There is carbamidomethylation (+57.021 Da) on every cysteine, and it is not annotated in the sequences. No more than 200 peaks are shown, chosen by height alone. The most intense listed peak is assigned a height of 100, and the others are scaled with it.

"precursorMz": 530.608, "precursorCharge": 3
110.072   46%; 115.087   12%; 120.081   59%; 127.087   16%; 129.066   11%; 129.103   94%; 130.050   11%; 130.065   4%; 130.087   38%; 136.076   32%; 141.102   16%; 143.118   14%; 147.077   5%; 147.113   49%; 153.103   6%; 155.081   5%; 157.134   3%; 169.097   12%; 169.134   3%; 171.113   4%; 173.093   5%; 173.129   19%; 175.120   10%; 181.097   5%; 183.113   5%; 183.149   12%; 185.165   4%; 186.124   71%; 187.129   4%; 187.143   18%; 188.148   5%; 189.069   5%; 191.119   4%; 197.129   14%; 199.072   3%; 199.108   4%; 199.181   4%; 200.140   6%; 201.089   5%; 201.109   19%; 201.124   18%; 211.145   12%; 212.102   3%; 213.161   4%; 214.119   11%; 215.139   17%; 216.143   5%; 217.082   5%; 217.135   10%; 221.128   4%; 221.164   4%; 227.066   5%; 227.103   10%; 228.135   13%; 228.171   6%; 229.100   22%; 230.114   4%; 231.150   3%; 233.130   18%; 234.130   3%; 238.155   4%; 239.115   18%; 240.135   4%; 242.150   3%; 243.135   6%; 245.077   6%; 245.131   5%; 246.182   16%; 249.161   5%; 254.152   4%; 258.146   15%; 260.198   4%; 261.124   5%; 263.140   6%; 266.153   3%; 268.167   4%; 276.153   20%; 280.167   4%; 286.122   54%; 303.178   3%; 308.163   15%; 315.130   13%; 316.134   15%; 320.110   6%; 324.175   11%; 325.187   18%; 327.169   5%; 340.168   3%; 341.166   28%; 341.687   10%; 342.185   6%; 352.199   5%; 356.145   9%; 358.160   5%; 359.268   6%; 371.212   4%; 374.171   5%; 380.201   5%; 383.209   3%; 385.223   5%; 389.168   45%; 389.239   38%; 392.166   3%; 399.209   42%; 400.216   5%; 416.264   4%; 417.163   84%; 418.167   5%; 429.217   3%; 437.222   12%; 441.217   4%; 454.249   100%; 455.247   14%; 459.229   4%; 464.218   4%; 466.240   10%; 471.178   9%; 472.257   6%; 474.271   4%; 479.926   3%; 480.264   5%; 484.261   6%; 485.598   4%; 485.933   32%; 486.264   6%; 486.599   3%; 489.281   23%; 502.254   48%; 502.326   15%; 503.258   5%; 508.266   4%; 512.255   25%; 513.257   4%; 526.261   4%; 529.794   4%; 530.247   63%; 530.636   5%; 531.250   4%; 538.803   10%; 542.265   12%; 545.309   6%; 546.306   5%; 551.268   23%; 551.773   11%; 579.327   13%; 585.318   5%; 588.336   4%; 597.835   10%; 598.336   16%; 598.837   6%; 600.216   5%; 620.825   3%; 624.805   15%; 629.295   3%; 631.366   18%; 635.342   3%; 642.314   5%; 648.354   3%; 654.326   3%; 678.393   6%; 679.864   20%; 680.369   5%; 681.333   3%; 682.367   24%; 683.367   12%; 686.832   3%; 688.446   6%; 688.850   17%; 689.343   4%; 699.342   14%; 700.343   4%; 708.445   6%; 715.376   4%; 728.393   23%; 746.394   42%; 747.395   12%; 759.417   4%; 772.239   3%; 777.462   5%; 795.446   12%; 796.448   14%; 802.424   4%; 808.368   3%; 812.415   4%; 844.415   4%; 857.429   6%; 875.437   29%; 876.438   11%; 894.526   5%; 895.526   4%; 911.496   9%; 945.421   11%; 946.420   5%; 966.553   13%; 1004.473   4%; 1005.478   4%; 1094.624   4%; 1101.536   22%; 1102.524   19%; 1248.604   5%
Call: NVKFPEEDEILEK
Assignment confidence: 99%
Calculated mass: 1588.7985 Da
Intensity explained: 30%
Cleavages seen: 11 of 12
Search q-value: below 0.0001
Protein match: Eukaryotic translation initiation factor 2 subunit 2 (Eif2s2, Q99L45)
Protein positions: 130-142
Observed mass: 1588.802 Da
Stretches of unproven order: N1-V2
Labelled peaks: 147.11 = y1 | 276.15 = y2 | 389.24 = y3 | 502.33 = y4 | 631.37 = y5 | 746.39 = y6 | 875.44 = y7 | 1004.47 = y8 | 1101.54 = y9 | 551.27 = y9(2+) | 1248.60 = y10 | 624.81 = y10(2+) | 688.85 = y11(2+) | 214.12 = b2 | 489.28 = b4 | 715.38 = b6 | 844.42 = b7 | 129.10 = y1-H2O | 130.09 = y1-NH3 | 258.15 = y2-H2O | 728.39 = y6-H2O | 857.43 = y7-H2O | 429.22 = y7-H2O(2+) | 542.27 = y9-H2O(2+) | 325.19 = b3-NH3 | 472.26 = b4-NH3 | 186.12 = a2 | 356.15 = int. PEE | 358.16 = int. DEI | 374.17 = int. FPE | 600.22 = int. PEEDE | 120.08 = F immonium | 187.13 = a2 iso1 | 551.77 = y9(2+) iso1 | 747.40 = y6 iso1 | 876.44 = y7 iso1 | 1005.48 = y8 iso1
Likely also present: MPYTQAVIHEIQR, charge 3, m/z 529.28; its peaks: 175.12 = y1 | 229.10 = b2 | 303.18 = y2 | 392.17 = b3 | 416.26 = y3 | 682.37 = y5 | 795.45 = y6

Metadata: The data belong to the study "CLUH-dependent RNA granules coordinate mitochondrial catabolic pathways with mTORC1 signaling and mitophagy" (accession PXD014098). The sample analysed here came from Mus musculus. The sample: material: primary hepatocytes; genotype: liver-specific Cluh knockout. Proteins were digested with trypsin. Fragment spectra were generated by HCD and measured on Q Exactive.